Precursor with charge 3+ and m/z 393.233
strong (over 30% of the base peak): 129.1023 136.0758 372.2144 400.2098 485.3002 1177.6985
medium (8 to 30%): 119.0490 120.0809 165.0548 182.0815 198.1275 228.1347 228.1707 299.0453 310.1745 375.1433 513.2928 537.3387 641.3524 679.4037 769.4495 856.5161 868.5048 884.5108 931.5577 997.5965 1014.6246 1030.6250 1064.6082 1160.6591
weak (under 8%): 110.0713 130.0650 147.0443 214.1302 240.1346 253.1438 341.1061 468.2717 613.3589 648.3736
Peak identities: 182.08: y1 | 310.17: y2 | 537.34: y4 | 214.13: b2 | 400.21: b3 | 513.29: b4 | 641.35: b5 | 769.45: b6 | 648.37: y5-NH3 | 372.21: a3 | 485.30: a4 | 613.36: a5 | 136.08: imm Y
Candidates:
* RGWLQKVKY [99%]
Modifications: none
Taxon: Homo sapiens
Observed mass: 1176.677 Da

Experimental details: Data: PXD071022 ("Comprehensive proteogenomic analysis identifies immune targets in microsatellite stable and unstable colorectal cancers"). The sample derives from Homo sapiens. Conditions of this sample: material: primary tumor tissue (colon); clinical group: colorectal adenocarcinoma; extract: HLA class I peptides (W6/32 immunoprecipitation). Protease: none. Instrument: Orbitrap Ascend.